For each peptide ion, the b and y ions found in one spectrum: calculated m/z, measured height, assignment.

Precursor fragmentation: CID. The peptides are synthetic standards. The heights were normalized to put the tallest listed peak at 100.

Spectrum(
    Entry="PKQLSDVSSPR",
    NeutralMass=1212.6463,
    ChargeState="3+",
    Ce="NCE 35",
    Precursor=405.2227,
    peak_list={175.119: (4.0, "y1"), 223.622: (3.0, "y4++"), 226.155: (3.0, "b2"), 272.172: (10.0, "y2"), 273.156: (5.0, "y5++"), 277.668: (2.0, "b5++"), 330.669: (1.0, "y6++"), 335.182: (37.0, "b6++"), 354.214: (2.0, "b3"), 359.204: (24.0, "y3"), 374.185: (3.0, "y7++"), 384.716: (20.0, "b7++"), 428.232: (6.0, "b8++"), 446.236: (100.0, "y4"), 467.298: (4.0, "b4"), 494.757: (2.0, "y9++"), 520.275: (3.0, "b10++"), 545.304: (17.0, "y5"), 554.330: (4.0, "b5"), 558.804: (5.0, "y10++"), 660.331: (7.0, "y6"), 669.357: (8.0, "b6"), 768.425: (3.0, "b7")}
)

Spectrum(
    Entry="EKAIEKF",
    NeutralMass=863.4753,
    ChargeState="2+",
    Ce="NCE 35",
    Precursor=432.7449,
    peak_list={166.086: (42.8, "y1"), 294.181: (28.6, "y2"), 350.205: (28.6, "b6++"), 368.224: (28.6, "y6++"), 423.224: (42.8, "y3"), 536.308: (28.6, "y4"), 607.345: (100.0, "y5"), 699.404: (42.8, "b6")}
)

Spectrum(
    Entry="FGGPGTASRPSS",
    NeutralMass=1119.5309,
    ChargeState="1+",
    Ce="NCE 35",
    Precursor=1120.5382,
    peak_list={416.193: (2.0, "b5"), 446.236: (3.0, "y4"), 517.241: (4.0, "b6"), 533.268: (5.0, "y5"), 588.278: (4.0, "b7"), 604.305: (7.0, "y6"), 675.310: (2.0, "b8"), 705.353: (4.0, "y7"), 762.374: (2.0, "y8"), 831.411: (100.0, "b9"), 859.427: (17.0, "y9"), 916.448: (28.0, "y10"), 928.464: (2.0, "b10"), 973.470: (7.0, "y11"), 1015.496: (25.0, "b11")}
)

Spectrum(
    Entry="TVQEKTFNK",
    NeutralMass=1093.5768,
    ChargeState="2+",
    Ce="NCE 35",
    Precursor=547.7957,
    peak_list={201.123: (33.3, "b2"), 261.156: (8.9, "y2"), 319.187: (4.4, "y5++"), 329.182: (11.1, "b3"), 408.224: (17.8, "y3"), 447.738: (97.8, "y7++"), 458.225: (15.6, "b4"), 474.743: (4.4, "b8++"), 497.272: (26.7, "y8++"), 509.272: (44.4, "y4"), 586.320: (8.9, "b5"), 637.367: (33.3, "y5"), 687.367: (8.9, "b6"), 766.409: (53.3, "y6"), 834.436: (6.7, "b7"), 894.468: (100.0, "y7"), 948.479: (15.6, "b8")}
)